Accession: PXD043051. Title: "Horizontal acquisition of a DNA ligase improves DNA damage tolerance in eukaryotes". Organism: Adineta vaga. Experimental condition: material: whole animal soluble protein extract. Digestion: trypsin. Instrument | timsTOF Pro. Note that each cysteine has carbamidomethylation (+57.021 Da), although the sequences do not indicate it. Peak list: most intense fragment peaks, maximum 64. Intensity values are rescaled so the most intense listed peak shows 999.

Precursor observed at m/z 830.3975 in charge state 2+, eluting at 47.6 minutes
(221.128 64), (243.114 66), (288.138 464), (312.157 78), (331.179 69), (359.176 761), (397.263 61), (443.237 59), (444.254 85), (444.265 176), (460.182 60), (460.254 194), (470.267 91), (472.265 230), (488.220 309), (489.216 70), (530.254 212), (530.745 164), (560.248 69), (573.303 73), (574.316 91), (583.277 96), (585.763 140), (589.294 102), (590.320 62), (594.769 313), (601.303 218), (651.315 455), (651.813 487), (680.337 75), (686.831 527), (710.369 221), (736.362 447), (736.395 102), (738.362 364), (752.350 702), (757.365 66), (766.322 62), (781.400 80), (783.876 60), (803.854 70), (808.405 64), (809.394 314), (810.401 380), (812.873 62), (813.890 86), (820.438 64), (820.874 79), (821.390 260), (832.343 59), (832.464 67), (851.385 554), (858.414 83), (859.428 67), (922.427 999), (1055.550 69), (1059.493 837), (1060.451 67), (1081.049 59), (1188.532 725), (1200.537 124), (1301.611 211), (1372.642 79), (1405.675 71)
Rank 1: GVMAIEHADFEGVER - 0.99
Elemental formula: C71H110N20O24S
Error: +4.9 ppm
Explained intensity: 76%
Labelled peaks: 922.427 y8; 1059.493 y9; 359.176 b4; 1188.532 y10; 752.350 y13 2+; 851.385 y7; 686.831 y12 2+; 651.813 y11 2+ 13C; 288.138 b3; 651.315 y11 2+; 736.362 y6; 738.362 b7; 809.394 b8; 594.769 y10 2+; 821.390 prec-H2O 2+; 472.265 b5; 710.369 a7; 601.303 b6; 530.254 y9 2+; 1301.611 y11; 460.254 y4; 444.265 a5; 585.763 y10-H2O 2+; 1200.537 b11; 589.294 y5; 781.400 a8; 1372.642 y12; 331.179 a4